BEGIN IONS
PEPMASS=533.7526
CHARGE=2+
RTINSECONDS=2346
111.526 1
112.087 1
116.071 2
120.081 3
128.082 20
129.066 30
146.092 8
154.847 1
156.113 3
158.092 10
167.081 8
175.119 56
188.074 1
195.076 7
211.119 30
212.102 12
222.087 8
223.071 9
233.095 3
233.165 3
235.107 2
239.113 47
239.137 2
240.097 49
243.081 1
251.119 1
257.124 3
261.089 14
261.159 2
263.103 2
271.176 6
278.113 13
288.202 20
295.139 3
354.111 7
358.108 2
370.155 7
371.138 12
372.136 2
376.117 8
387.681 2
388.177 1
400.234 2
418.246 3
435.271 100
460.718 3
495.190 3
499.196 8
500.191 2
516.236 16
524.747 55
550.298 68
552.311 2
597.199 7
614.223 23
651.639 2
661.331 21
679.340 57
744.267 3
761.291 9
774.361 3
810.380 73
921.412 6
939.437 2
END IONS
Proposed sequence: QQMEDFLR
Conf.: almost certain
Precursor error: -0.6 ppm | Protein: Putative ankyrin repeat domain-containing protein 26-like protein (ANKRD26P1, Q6NSI1) | Location: 195-202 | Neutral mass: 1065.491 Da | Stretches of unproven order: none
Peak annotations: 112.087 is imm R-17, 120.081 is imm F, 158.092 is y_1-17, 175.119 is y_1, 233.095 is int(ME-28), 233.165 is int(FL-28), 235.107 is int(DF-28), 239.113 is b_2-18, 240.097 is b_2-17, 243.081 is int(ME-18), 257.124 is b_2, 261.089 is int(ME), 261.159 is int(FL), 263.103 is int(DF), 271.176 is y_2-17, 288.202 is y_2, 358.108 is int(MED-18), 370.155 is b_3-18, 371.138 is b_3-17, 376.117 is int(MED), 418.246 is y_3-17, 435.271 is y_3, 460.718 is y_7-18(2+), 499.196 is b_4-18, 524.747 is precursor-18(2+), 550.298 is y_4, 614.223 is b_5-18, 661.331 is y_5-18, 679.340 is y_5, 761.291 is b_6-18, 810.380 is y_6, 921.412 is y_7-17

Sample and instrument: Sample origin: Homo sapiens. Proteins were subjected to digestion with trypsin. Peptides were fragmented with HCD.